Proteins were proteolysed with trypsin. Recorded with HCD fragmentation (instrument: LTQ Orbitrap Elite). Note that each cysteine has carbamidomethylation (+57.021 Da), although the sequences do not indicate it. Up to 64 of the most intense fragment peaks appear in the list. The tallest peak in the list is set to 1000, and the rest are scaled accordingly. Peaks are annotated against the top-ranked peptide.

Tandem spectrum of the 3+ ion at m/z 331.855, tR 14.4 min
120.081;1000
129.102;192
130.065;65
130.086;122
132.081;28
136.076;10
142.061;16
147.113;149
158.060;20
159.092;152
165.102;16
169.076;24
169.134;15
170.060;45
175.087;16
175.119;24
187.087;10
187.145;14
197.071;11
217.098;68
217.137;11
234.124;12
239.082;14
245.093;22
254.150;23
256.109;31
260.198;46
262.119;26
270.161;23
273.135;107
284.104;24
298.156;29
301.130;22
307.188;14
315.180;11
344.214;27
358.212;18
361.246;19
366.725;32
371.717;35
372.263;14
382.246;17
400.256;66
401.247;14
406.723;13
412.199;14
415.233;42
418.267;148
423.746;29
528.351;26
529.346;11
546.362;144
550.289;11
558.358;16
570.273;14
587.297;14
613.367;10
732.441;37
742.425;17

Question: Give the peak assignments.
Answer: 147.11 = y1 +K, 260.20 = y2 +I, 361.25 = y3 +T, 418.27 = y4 +G, 546.36 = y5 +K, 732.44 = y6 +W, 366.73 = y6²⁺, 423.75 = y7²⁺ +N, 262.12 = b2 +FN, 129.10 = y1-H2O, 130.09 = y1-NH3, 400.26 = y4-H2O, 528.35 = y5-H2O, 358.21 = y6-NH3²⁺, 415.23 = y7-NH3²⁺, 245.09 = b2-NH3, 234.12 = a2, 273.14 = internal NW-CO, 301.13 = internal NW, 315.18 = internal WK, 120.08 = Imm-F, 159.09 = Imm-W

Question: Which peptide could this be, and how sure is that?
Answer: FNWKGTIK
Certainty: 99%